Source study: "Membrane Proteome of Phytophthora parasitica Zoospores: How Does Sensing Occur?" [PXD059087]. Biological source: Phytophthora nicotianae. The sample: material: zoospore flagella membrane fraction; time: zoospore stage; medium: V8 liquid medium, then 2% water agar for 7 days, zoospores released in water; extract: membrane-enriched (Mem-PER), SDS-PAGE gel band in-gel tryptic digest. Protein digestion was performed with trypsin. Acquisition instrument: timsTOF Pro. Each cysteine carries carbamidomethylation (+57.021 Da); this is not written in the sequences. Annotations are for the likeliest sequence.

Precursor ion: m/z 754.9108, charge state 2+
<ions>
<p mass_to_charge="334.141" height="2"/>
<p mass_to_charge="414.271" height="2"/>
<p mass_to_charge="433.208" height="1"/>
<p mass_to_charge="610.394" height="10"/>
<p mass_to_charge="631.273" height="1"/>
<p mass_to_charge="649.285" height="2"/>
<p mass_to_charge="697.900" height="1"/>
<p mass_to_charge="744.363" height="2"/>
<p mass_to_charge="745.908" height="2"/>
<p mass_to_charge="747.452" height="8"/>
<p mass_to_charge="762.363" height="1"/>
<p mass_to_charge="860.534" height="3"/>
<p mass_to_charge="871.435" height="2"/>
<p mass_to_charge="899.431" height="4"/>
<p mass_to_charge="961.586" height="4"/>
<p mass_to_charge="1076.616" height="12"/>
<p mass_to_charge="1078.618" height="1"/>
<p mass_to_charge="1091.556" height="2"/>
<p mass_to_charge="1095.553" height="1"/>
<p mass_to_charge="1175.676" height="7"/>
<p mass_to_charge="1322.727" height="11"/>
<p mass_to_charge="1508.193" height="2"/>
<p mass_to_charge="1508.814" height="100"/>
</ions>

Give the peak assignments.
414.271: y4; 610.394: y6; 747.452: y7; 860.534: y8; 961.586: y9; 1076.616: y10; 1175.676: y11; 1322.727: y12; 334.141: b3; 433.208: b4; 649.285: b6; 762.363: b7; 899.431: b8; 1095.553: b10; 631.273: b6-H2O; 744.363: b7-H2O; 871.435: a8; 745.908: precursor-H2O++; 1508.814: precursor

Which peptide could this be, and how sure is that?
DAFVDTLHPVGPLK (firm, 99%)